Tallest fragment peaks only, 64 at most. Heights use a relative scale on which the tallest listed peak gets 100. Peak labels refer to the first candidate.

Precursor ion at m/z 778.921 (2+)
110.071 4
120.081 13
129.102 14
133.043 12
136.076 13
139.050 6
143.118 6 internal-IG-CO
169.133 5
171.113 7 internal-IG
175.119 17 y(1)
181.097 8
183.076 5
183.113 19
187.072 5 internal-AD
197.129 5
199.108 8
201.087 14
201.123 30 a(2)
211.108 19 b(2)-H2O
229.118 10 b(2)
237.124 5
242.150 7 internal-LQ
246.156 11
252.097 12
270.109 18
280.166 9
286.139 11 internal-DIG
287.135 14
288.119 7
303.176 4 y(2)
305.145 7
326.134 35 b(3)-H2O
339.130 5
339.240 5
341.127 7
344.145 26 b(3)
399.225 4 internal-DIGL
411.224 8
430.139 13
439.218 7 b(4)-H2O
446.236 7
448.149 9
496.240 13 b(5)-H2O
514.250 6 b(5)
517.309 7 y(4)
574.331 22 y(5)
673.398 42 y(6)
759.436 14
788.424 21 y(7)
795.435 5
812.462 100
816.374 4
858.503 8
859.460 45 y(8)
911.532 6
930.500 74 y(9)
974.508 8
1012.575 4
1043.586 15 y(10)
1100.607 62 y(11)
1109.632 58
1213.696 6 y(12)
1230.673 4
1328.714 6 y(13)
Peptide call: EVDIGLAADVGTLQR
Reliability: confident, 99%
Mods: none | Formula: C66H113N19O24 | Theoretical neutral mass: 1555.8206 Da | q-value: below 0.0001 | From protein: Delta(3,5)-Delta(2,4)-dienoyl-CoA isomerase, mitochondrial (ech1, A0A8C4DRS6) | Protein positions: 179-193

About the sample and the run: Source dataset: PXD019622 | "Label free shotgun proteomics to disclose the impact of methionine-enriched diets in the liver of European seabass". This sample is of Dicentrarchus labrax origin. Recorded for this sample: material: liver; time: 85 days of feeding. The protein sample was treated with trypsin for digestion. The mass spectrometer was Q Exactive.